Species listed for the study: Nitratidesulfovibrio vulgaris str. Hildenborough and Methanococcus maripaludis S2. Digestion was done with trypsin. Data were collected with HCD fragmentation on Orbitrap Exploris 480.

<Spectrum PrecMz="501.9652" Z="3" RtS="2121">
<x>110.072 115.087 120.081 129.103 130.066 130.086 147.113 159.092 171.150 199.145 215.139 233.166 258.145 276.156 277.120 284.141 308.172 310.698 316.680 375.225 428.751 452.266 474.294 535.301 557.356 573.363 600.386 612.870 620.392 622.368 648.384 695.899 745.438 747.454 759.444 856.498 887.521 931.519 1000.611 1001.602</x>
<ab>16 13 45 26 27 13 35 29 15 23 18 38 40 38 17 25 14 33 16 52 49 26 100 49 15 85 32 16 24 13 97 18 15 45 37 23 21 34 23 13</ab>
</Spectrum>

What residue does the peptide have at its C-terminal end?
K = lysine.

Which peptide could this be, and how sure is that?
LNLHGLPWVVVEK
How sure: very high

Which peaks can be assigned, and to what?
110.072 H immonium; 129.103 y1-H2O; 130.086 y1-NH3; 147.113 y1; 159.092 W immonium; 171.150 VV-CO internal; 199.145 VV internal; 258.145 y2-H2O; 276.156 y2; 284.141 PW internal; 308.172 LHG internal; 375.225 y3; 428.751 y7²⁺; 474.294 y4; 535.301 b5; 573.363 y5; 620.392 a6; 648.384 b6; 695.899 y12²⁺; 745.438 b7; 759.444 y6; 856.498 y7; 931.519 b8

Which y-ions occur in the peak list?
y1, y2, y3, y4, y5, y6, y7 and y12.

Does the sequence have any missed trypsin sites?
Count: 0.

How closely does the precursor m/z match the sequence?
The m/z should be 501.9609 in theory, so the error is +8.5 ppm.

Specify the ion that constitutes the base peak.
m/z 474.294: y4, the last 4 residues (VVEK), charge 1+.